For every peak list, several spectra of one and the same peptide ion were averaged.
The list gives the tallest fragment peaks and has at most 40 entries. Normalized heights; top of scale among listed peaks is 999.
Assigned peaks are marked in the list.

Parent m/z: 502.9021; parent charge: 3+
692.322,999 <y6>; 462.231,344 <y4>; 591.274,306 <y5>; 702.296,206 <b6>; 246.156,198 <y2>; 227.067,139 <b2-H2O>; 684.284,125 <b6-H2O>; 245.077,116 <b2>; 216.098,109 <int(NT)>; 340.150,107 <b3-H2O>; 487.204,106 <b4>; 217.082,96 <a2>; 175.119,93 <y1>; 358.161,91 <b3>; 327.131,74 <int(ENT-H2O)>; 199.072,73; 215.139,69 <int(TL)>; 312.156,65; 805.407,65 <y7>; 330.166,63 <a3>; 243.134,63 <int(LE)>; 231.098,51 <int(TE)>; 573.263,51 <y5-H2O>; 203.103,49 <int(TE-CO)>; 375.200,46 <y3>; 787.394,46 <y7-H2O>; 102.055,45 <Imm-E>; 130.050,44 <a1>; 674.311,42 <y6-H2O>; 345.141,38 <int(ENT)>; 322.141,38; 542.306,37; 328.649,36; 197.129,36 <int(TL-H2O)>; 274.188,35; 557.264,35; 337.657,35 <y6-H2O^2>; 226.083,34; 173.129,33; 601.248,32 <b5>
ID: [+42.0106]-DSLENTLTESEAR
Posterior probability: 99%
Not ruled out: none in contention
PTMs: acetylation on the N-terminus | Elemental formula: C60H99N17O28 | Calculated monoisotopic mass: 1505.6845 Da | Bonds covered: 11 of 12 | Residues the ladder does not order: D1-S2

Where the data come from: The sample under study is from Homo sapiens. These are HCD spectra.